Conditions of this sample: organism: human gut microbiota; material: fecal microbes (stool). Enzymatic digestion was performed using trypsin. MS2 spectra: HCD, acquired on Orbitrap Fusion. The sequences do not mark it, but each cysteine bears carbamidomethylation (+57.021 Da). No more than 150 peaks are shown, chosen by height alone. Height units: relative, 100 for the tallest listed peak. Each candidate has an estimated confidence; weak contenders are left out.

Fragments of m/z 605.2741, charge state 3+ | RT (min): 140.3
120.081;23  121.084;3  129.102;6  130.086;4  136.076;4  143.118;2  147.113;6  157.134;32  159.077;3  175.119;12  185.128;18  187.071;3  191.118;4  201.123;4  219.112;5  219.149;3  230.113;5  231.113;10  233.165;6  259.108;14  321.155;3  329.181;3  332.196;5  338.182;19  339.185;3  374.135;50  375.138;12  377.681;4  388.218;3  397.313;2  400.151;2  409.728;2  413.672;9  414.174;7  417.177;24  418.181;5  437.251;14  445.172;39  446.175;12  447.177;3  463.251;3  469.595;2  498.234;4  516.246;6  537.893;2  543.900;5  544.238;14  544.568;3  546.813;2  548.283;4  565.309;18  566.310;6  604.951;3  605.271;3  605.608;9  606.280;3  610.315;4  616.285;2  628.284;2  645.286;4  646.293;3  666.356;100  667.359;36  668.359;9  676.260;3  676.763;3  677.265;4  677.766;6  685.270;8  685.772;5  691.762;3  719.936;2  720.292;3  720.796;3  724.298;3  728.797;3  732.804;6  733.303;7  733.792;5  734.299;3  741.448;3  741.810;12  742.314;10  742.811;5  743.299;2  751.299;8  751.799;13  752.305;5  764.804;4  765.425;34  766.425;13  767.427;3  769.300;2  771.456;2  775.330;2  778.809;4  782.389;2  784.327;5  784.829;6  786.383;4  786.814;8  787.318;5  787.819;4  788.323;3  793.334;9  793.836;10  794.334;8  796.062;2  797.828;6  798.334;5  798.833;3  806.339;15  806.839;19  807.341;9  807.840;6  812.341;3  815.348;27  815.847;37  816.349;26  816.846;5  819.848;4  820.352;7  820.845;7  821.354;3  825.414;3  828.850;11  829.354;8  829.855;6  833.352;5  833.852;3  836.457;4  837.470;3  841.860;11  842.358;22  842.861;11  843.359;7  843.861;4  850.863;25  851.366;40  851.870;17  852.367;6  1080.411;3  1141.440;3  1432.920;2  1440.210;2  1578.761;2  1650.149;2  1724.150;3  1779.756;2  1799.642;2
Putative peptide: LAFLNNDYSQFGTGTK with a calcium ion in place of two protons (+37.947 Da); the site is not settled (confidence 0.90)
Neutral mass: 1812.800 Da
Fragment annotation:
* 120.08 = imm. F
* 121.08 = imm. F 13C
* 129.10 = y1-H2O
* 130.09 = y1-NH3
* 136.08 = imm. Y
* 147.11 = y1
* 157.13 = a2
* 185.13 = b2
* 332.20 = b3
* 388.22 = y4-H2O
* 463.25 = y5
* 543.90 = y14 3+
* 605.27 = prec 3+
* 610.32 = y6
* 676.26 = y12-H2O 2+
* 676.76 = y12-NH3 2+
* 677.27 = y12-NH3 2+ 13C
* 677.77 = y12-NH3 2+ 13C2
* 685.27 = y12 2+
* 685.77 = y12 2+ 13C
* 732.80 = y13-H2O 2+
* 733.30 = y13-NH3 2+
* 741.81 = y13 2+
* 742.31 = y13 2+ 13C
* 742.81 = y13 2+ 13C2
* 806.34 = y14-H2O 2+
* 806.84 = y14-NH3 2+
* 807.34 = y14-NH3 2+ 13C
* 807.84 = y14-NH3 2+ 13C2
* 815.35 = y14 2+
* 815.85 = y14 2+ 13C
* 816.35 = y14 2+ 13C2
* 816.85 = y14 2+ 13C3
* 825.41 = y8
* 841.86 = y15-H2O 2+
* 842.36 = y15-NH3 2+
* 842.86 = y15-NH3 2+ 13C
* 843.36 = y15-NH3 2+ 13C2
* 843.86 = y15-NH3 2+ 13C3
* 850.86 = y15 2+
* 851.37 = y15 2+ 13C
* 851.87 = y15 2+ 13C2
* 852.37 = y15 2+ 13C3
* 1141.44 = y10